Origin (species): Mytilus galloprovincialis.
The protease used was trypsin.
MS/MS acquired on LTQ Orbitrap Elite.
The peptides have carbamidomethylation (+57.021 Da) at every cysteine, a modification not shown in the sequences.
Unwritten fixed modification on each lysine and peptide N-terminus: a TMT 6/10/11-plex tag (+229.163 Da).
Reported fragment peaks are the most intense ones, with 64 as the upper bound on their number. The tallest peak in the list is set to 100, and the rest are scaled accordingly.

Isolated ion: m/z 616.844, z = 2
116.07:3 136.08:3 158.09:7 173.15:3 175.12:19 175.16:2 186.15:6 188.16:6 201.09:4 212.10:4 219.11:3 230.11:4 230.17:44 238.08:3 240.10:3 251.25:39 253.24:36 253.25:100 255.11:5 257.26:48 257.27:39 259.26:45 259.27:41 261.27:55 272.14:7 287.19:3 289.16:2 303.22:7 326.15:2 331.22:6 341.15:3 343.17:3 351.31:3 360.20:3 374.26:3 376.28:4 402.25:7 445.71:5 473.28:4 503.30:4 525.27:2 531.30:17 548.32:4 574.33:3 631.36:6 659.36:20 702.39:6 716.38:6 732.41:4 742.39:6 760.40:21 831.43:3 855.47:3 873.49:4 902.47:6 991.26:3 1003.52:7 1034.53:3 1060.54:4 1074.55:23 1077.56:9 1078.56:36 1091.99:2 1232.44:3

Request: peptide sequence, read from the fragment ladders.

Since the precursor at m/z 616.844 has charge 2+, its neutral mass is 1231.673 Da.

Here is the y series, read from the C-terminus and starting from water plus a proton (19.018):
y1 175.12: +156.10 = R
y2 289.16: +114.04 = N
y3 360.20: +71.04 = A
y4 473.28: +113.08 = L/I
y5 574.33: +101.05 = T
y6 702.39: +128.06 = Q
y7 831.43: +129.04 = E
y8 902.47: +71.04 = A
Gap between the last y ion and the whole peptide (MH+): 330.21 = T with the terminal +229.16

Here is the b series, read from the N-terminus and starting from a proton (1.007):
b1 331.22: +330.21 = T with the terminal +229.16
b2 402.25: +71.03 = A
b3 531.30: +129.05 = E
b4 659.36: +128.06 = Q
b5 760.40: +101.04 = T
b6 873.49: +113.09 = L/I
Subtract the last b ion from the whole peptide (MH+, less water): 341.18 = a stretch that the mass alone does not identify

Record: peptide TAEQTLANR, matched; mass 1231.672 Da, calculated. The masses do not tell L from I, so that choice is not read from the ladders.

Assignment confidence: 99%
Assignments: 175.12 is y1 | 289.16 is y2 | 360.20 is y3 | 473.28 is y4 | 574.33 is y5 | 702.39 is y6 | 831.43 is y7 | 902.47 is y8 | 331.22 is b1 | 402.25 is b2 | 531.30 is b3 | 659.36 is b4 | 760.40 is b5 | 873.49 is b6 | 158.09 is y1-NH3 | 272.14 is y2-NH3 | 343.17 is y3-NH3 | 742.39 is b5-H2O | 855.47 is b6-H2O | 303.22 is a1 | 374.26 is a2 | 503.30 is a3 | 631.36 is a4 | 732.41 is a5 | 230.17 is tag ion